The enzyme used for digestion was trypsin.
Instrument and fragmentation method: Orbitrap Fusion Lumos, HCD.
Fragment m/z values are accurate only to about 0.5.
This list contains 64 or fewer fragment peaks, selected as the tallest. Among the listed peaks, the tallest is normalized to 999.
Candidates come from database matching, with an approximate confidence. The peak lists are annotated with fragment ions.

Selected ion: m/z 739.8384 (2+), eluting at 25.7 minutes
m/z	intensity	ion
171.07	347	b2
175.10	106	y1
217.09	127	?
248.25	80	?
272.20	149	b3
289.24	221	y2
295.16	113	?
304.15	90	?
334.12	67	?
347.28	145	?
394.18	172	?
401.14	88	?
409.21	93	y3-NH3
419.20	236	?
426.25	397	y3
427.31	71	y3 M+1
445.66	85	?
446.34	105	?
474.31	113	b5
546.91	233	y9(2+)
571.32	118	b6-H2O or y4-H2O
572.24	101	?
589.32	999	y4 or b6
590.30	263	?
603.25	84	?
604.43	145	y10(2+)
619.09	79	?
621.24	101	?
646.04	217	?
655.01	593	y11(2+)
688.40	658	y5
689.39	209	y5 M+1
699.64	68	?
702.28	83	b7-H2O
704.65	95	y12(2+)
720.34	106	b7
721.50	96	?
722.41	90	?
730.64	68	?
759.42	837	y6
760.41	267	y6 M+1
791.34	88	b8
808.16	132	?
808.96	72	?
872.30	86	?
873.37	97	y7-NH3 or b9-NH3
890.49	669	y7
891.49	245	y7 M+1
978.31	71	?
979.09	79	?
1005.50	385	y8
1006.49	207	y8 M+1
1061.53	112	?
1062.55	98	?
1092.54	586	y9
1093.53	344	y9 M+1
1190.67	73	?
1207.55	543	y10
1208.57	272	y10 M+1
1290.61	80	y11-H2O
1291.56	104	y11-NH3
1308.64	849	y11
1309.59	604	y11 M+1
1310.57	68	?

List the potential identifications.
AVTDSDMAVYHNR (prob. 0.99)